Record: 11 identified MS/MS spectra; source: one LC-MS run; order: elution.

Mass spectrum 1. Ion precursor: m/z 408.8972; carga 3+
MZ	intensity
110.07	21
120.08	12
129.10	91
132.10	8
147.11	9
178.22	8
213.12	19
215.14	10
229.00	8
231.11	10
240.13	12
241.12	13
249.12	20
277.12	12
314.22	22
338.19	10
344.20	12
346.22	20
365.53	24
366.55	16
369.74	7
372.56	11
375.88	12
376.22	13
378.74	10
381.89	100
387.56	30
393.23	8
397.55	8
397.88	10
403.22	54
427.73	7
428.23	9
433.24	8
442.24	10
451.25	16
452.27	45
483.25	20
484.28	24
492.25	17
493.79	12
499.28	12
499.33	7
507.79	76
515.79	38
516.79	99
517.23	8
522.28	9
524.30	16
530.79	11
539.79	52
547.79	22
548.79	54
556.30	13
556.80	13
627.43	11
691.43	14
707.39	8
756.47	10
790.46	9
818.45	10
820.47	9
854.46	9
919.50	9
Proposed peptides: {"KEFEKRKM(ox)L": "high, 99%"}
Modified residues: oxidation on M8 | Formula: C54H93N15O15S | Order taken from the database: K5-R6, K7-M8
Identified fragments: 132.10 -> y1+ | 691.43 -> y5+ | 346.22 -> y5++ | 820.47 -> y6+ | 484.28 -> y7++ | 548.79 -> y8++ | 818.45 -> b6+ | 215.14 -> y2-CH4SO+ | 499.33 -> y4-CH4SO+ | 627.43 -> y5-CH4SO+ | 314.22 -> y5-CH4SO++ | 756.47 -> y6-CH4SO+ | 452.27 -> y7-CH4SO++ | 516.79 -> y8-CH4SO++ | 539.79 -> y8-H2O++ | 240.13 -> b2-H2O+ | 241.12 -> b2-NH3+ | 517.23 -> b4-NH3+ | 790.46 -> a6+ | 387.56 -> precursor-CH4SO+++ | 403.22 -> precursor-NH3+++ | 120.08 -> Imm-F

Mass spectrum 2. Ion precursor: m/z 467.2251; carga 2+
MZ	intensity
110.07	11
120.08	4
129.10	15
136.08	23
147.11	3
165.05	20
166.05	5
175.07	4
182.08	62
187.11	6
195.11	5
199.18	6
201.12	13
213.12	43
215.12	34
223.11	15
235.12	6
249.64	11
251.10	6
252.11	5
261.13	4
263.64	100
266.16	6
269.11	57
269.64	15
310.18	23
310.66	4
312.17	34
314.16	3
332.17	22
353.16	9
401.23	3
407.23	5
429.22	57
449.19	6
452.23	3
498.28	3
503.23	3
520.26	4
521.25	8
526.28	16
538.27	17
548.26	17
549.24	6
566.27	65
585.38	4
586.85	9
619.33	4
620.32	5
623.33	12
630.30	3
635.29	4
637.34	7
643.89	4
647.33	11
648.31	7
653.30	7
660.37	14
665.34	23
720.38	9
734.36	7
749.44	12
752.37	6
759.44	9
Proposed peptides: {"GGHTNVVSY": "high, 99%"}
Modified residues: none | Formula: C40H60N12O14 | Order taken from the database: G1-H3, N5-V6
Identified fragments: 182.08 -> y1+ | 269.11 -> y2+ | 252.11 -> b3+ | 353.16 -> b4+ | 566.27 -> b6+ | 665.34 -> b7+ | 752.37 -> b8+ | 251.10 -> y2-H2O+ | 449.19 -> b5-H2O+ | 548.26 -> b6-H2O+ | 549.24 -> b6-NH3+ | 647.33 -> b7-H2O+ | 648.31 -> b7-NH3+ | 734.36 -> b8-H2O+ | 538.27 -> a6+ | 637.34 -> a7+ | 452.23 -> internal HTNV | 110.07 -> Imm-H | 136.08 -> Imm-Y

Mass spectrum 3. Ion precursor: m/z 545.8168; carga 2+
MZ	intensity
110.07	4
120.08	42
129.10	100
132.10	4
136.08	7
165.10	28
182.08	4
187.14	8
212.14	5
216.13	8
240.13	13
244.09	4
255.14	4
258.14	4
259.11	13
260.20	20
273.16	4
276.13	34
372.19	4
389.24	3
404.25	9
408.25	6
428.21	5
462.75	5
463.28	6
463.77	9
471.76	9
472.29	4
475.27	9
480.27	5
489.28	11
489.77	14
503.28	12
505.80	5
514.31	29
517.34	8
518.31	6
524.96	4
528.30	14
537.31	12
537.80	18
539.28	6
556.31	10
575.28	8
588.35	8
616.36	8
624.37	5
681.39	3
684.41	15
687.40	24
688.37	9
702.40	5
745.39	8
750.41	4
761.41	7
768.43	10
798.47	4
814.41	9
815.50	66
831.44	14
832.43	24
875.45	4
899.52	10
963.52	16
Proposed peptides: {"FQKAINEKL": "high, 99%"}
Modified residues: none | Formula: C50H83N13O14 | Order taken from the database: F1-Q2
Identified fragments: 132.10 -> y1+ | 260.20 -> y2+ | 389.24 -> y3+ | 503.28 -> y4+ | 687.40 -> y6+ | 815.50 -> y7+ | 408.25 -> y7++ | 276.13 -> b2+ | 475.27 -> b4+ | 588.35 -> b5+ | 831.44 -> b7+ | 480.27 -> b8++ | 798.47 -> y7-NH3+ | 463.28 -> y8-H2O++ | 463.77 -> y8-NH3++ | 259.11 -> b2-NH3+ | 814.41 -> b7-NH3+ | 471.76 -> b8-NH3++ | 537.31 -> precursor-NH3++ | 240.13 -> internal EK-H2O | 244.09 -> internal NE | 258.14 -> internal EK | 372.19 -> internal NEK | 428.21 -> internal AINE | 120.08 -> Imm-F
Probably mixed in: KM(ox)AEVIGSKL, 2+, precursor 546.31. Ions: 404.25 -> y4+ | 517.34 -> y5+ | 575.28 -> b5+ | 688.37 -> b6+ | 832.43 -> b8+ | 963.52 -> y9+

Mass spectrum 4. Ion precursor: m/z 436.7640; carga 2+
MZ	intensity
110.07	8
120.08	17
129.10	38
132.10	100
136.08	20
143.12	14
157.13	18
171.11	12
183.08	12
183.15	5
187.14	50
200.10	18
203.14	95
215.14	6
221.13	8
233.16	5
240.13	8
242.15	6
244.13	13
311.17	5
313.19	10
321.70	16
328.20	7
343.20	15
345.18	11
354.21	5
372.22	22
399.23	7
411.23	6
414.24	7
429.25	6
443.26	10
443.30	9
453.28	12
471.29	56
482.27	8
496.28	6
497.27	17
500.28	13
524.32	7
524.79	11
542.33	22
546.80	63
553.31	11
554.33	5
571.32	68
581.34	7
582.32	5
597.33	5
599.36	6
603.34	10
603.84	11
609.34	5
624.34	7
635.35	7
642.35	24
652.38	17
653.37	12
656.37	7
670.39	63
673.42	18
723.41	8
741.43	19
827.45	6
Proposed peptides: {"AQKTAAVAL": "fairly high, 85%", "AQKTLQAL": "very low, 10%"}
The fragments do not clearly separate these candidates.
Modified residues: none | Formula: C38H69N11O12 | Order taken from the database: A1-Q2
Identified fragments (top candidate): 132.10 -> y1+ | 203.14 -> y2+ | 673.42 -> y7+ | 200.10 -> b2+ | 328.20 -> b3+ | 429.25 -> b4+ | 500.28 -> b5+ | 571.32 -> b6+ | 670.39 -> b7+ | 741.43 -> b8+ | 183.08 -> b2-NH3+ | 311.17 -> b3-NH3+ | 411.23 -> b4-H2O+ | 482.27 -> b5-H2O+ | 553.31 -> b6-H2O+ | 652.38 -> b7-H2O+ | 653.37 -> b7-NH3+ | 723.41 -> b8-H2O+ | 143.12 -> internal AV-CO | 171.11 -> internal AV | 242.15 -> internal AAV | 244.13 -> internal TAA | 313.19 -> internal AAVA | 343.20 -> internal TAAV | 372.22 -> internal KTAA

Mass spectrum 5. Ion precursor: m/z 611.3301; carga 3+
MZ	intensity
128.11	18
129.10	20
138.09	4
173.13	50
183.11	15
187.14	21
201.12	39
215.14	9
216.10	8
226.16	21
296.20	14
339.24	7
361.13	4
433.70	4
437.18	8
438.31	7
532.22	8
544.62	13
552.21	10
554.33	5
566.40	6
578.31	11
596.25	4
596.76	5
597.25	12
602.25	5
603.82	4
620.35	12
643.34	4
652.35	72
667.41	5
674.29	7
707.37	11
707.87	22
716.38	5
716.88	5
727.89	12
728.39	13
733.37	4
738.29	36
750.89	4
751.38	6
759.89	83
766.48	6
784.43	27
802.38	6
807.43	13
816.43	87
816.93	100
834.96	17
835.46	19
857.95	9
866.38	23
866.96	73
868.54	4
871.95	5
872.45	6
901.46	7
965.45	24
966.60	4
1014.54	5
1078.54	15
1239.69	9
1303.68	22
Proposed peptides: {"VTLSQPKIVKWDRDM(ox)": "high, 99%"}
Modified residues: oxidation on M15 | Formula: C81H134N22O24S | Order taken from the database: R13-M15
Identified fragments: 437.18 -> y3+ | 552.21 -> y4+ | 738.29 -> y5+ | 866.38 -> y6+ | 433.70 -> y6++ | 965.45 -> y7+ | 1078.54 -> y8+ | 603.82 -> y9++ | 1303.68 -> y10+ | 652.35 -> y10++ | 716.38 -> y11++ | 759.89 -> y12++ | 816.43 -> y13++ | 544.62 -> y13+++ | 866.96 -> y14++ | 578.31 -> y14+++ | 201.12 -> b2+ | 966.60 -> b9+ | 674.29 -> y5-CH4SO+ | 361.13 -> y5-NH3++ | 802.38 -> y6-CH4SO+ | 901.46 -> y7-CH4SO+ | 1014.54 -> y8-CH4SO+ | 1239.69 -> y10-CH4SO+ | 620.35 -> y10-CH4SO++ | 643.34 -> y10-H2O++ | 707.37 -> y11-H2O++ | 707.87 -> y11-NH3++ | 727.89 -> y12-CH4SO++ | 750.89 -> y12-H2O++ | 751.38 -> y12-NH3++ | 784.43 -> y13-CH4SO++ | 807.43 -> y13-H2O++ | 834.96 -> y14-CH4SO++ | 857.95 -> y14-H2O++ | 183.11 -> b2-H2O+ | 296.20 -> b3-H2O+ | 173.13 -> a2+ | 187.14 -> internal TL-CO | 215.14 -> internal TL | 216.10 -> internal SQ | 226.16 -> internal PK | 339.24 -> internal PKI | 438.31 -> internal PKIV | 566.40 -> internal PKIVK | 716.88 -> y11++ isotope | 728.39 -> y12-CH4SO++ isotope | 816.93 -> y13++ isotope | 835.46 -> y14-CH4SO++ isotope

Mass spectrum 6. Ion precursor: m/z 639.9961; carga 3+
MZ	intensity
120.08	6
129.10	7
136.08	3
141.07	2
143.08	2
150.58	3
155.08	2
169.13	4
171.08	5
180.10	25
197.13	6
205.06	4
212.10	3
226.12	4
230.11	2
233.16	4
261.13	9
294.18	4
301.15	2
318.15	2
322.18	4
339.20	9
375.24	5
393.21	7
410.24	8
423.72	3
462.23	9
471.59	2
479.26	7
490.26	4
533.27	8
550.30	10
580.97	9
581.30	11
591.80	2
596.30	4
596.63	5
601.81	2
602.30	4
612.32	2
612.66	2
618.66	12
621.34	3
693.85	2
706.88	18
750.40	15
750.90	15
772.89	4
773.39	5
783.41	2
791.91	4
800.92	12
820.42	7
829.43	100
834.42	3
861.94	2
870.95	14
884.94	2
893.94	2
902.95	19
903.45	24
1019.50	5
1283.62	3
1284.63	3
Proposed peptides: {"IM(ox)GTSPLQIDRAEDRSI": "high, 99%"}
Modified residues: oxidation on M2 | Formula: C79H136N24O29S | Order taken from the database: P6-L7, Q8-D10, R11-E13, R15-S16
Identified fragments: 375.24 -> y3+ | 490.26 -> y4+ | 423.72 -> y7++ | 601.81 -> y10++ | 706.88 -> y12++ | 750.40 -> y13++ | 800.92 -> y14++ | 829.43 -> y15++ | 902.95 -> y16++ | 602.30 -> y16+++ | 261.13 -> b2+ | 318.15 -> b3+ | 893.94 -> b16++ | 301.15 -> y5-H2O++ | 791.91 -> y14-H2O++ | 820.42 -> y15-H2O++ | 870.95 -> y16-CH4SO++ | 197.13 -> b2-CH4SO+ | 884.94 -> b16-H2O++ | 618.66 -> precursor-CH4SO+++ | 205.06 -> internal M(ox)G | 339.20 -> internal PLQ | 750.90 -> y13++ isotope | 903.45 -> y16++ isotope

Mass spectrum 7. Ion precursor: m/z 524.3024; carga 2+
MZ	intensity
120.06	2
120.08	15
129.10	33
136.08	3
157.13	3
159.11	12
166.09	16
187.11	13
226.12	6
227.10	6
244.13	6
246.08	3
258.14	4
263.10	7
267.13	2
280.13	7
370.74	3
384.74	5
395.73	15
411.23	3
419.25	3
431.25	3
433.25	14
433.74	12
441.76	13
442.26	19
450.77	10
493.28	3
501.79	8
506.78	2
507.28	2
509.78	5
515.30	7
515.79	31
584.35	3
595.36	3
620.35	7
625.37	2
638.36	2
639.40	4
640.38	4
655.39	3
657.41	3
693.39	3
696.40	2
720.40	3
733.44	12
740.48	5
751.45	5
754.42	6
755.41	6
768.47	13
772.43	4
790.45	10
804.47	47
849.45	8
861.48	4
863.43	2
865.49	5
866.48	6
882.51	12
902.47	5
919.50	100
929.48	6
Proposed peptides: {"KDALRALNF": "high, 99%"}
Modified residues: none | Formula: C47H78N14O13 | Order taken from the database: none
Identified fragments: 166.09 -> y1+ | 280.13 -> y2+ | 620.35 -> y5+ | 733.44 -> y6+ | 804.47 -> y7+ | 919.50 -> y8+ | 244.13 -> b2+ | 584.35 -> b5+ | 655.39 -> b6+ | 768.47 -> b7+ | 384.74 -> b7++ | 882.51 -> b8+ | 441.76 -> b8++ | 263.10 -> y2-NH3+ | 902.47 -> y8-NH3+ | 226.12 -> b2-H2O+ | 227.10 -> b2-NH3+ | 638.36 -> b6-NH3+ | 751.45 -> b7-NH3+ | 865.49 -> b8-NH3+ | 433.25 -> b8-NH3++ | 740.48 -> a7+ | 515.30 -> precursor-H2O++ | 515.79 -> precursor-NH3++ | 120.08 -> Imm-F
Probably mixed in: SVAPNAKITF, 2+, precursor 524.30. Ions: 187.11 -> b2+ | 258.14 -> b3+ | 267.13 -> y2+ | 693.39 -> y6+ | 790.45 -> y7+ | 861.48 -> y8+

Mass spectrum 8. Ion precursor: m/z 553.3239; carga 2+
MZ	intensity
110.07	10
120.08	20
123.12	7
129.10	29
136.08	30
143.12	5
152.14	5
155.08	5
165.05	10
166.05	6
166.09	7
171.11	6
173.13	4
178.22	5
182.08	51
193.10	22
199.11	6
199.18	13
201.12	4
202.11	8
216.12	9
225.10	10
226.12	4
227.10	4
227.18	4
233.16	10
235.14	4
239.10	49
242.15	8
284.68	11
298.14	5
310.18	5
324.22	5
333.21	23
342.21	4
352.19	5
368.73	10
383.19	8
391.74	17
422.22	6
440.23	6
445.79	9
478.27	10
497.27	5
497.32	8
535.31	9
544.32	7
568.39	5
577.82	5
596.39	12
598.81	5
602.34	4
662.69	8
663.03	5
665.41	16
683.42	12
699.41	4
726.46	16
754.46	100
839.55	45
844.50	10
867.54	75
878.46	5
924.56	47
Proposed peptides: {"RVQIVSAIGY": "high, 99%"}
Modified residues: none | Formula: C50H84N14O14 | Order taken from the database: R1-I4
Identified fragments: 182.08 -> y1+ | 239.10 -> y2+ | 352.19 -> y3+ | 497.32 -> b4+ | 596.39 -> b5+ | 683.42 -> b6+ | 342.21 -> b6++ | 754.46 -> b7+ | 867.54 -> b8+ | 924.56 -> b9+ | 665.41 -> b6-H2O+ | 333.21 -> b6-H2O++ | 368.73 -> b7-H2O++ | 568.39 -> a5+ | 726.46 -> a7+ | 839.55 -> a8+ | 544.32 -> precursor-H2O++ | 143.12 -> internal IG-CO | 171.11 -> internal IG | 242.15 -> internal QI | 136.08 -> Imm-Y

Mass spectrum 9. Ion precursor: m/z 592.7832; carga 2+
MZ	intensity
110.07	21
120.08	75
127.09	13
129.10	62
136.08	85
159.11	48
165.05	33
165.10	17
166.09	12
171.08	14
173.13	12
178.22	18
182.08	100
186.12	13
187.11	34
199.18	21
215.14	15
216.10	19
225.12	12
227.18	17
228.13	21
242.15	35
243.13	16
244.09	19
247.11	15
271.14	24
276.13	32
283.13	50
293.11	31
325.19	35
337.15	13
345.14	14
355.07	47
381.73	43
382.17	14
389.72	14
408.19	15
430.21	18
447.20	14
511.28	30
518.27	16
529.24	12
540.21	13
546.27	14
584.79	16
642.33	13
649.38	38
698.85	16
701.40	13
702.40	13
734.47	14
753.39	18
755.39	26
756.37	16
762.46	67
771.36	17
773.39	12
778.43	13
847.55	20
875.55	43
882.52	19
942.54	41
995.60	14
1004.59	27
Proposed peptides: {"FQNGVLNETY": "high, 99%"}
Modified residues: none | Formula: C53H77N13O18 | Order taken from the database: F1-Q2, N3-G4, L6-N7
Identified fragments: 182.08 -> y1+ | 283.13 -> y2+ | 276.13 -> b2+ | 447.20 -> b4+ | 546.27 -> b5+ | 773.39 -> b7+ | 529.24 -> b5-NH3+ | 642.33 -> b6-NH3+ | 755.39 -> b7-H2O+ | 756.37 -> b7-NH3+ | 518.27 -> a5+ | 271.14 -> internal NGV | 345.14 -> internal NET | 120.08 -> Imm-F | 136.08 -> Imm-Y

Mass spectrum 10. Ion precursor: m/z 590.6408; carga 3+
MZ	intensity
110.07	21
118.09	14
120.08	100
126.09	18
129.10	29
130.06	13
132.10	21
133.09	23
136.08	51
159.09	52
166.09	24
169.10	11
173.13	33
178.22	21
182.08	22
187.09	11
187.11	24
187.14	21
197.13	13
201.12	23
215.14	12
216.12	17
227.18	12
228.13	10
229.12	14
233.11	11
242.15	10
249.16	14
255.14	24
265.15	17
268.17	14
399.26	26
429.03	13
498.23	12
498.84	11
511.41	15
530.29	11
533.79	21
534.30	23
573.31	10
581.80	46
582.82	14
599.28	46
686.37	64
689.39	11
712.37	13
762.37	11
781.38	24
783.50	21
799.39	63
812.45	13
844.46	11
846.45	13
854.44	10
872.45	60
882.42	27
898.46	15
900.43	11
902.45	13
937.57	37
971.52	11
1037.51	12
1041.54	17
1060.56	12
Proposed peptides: {"KLEDSLWVSLTDQHV": "high, 99%"}
Modified residues: none | Formula: C79H124N20O26 | Order taken from the database: K1-L6, D12-Q13
Identified fragments: 118.09 -> y1+ | 255.14 -> y2+ | 498.23 -> y4+ | 599.28 -> y5+ | 712.37 -> y6+ | 799.39 -> y7+ | 898.46 -> y8+ | 686.37 -> b6+ | 872.45 -> b7+ | 971.52 -> b8+ | 781.38 -> y7-H2O+ | 854.44 -> b7-H2O+ | 844.46 -> a7+ | 110.07 -> Imm-H | 159.09 -> Imm-W

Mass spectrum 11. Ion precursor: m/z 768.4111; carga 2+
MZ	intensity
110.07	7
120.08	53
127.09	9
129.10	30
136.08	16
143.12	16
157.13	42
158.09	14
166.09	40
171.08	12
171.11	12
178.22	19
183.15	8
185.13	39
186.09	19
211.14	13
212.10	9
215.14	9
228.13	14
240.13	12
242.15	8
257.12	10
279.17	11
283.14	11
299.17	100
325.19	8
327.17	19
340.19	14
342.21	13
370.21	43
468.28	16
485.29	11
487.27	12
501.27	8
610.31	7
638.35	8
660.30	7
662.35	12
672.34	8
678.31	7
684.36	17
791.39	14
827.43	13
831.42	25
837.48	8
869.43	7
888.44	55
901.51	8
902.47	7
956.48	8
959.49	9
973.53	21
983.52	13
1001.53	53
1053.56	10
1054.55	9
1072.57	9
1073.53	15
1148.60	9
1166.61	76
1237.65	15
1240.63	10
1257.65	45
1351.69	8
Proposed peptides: {"ALNAPIEKTDFGIF": "high, 99%"}
Modified residues: none | Formula: C72H110N16O21 | Order taken from the database: A1-L2, P5-I6, T9-D10, F11-G12
Identified fragments: 166.09 -> y1+ | 279.17 -> y2+ | 827.43 -> y7+ | 956.48 -> y8+ | 1166.61 -> y10+ | 1237.65 -> y11+ | 1351.69 -> y12+ | 185.13 -> b2+ | 299.17 -> b3+ | 370.21 -> b4+ | 837.48 -> b8+ | 1053.56 -> b10+ | 1257.65 -> b12+ | 1148.60 -> y10-H2O+ | 1240.63 -> b12-NH3+ | 157.13 -> a2+ | 342.21 -> a4+ | 143.12 -> internal GI-CO | 158.09 -> internal NA-CO | 171.11 -> internal GI | 183.15 -> internal PI-CO | 186.09 -> internal NA | 211.14 -> internal PI | 228.13 -> internal LN | 283.14 -> internal NAP | 340.19 -> internal PIE | 468.28 -> internal PIEK | 684.36 -> internal PIEKTD | 120.08 -> Imm-F

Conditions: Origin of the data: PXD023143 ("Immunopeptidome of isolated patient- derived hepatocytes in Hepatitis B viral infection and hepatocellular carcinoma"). The biological source of the sample is Homo sapiens. Conditions of this sample: extract: HLA-I bound peptides (immunoprecipitation). Measurement was carried out with no protease digestion. Which instrument and fragmentation? Orbitrap Fusion Lumos and HCD.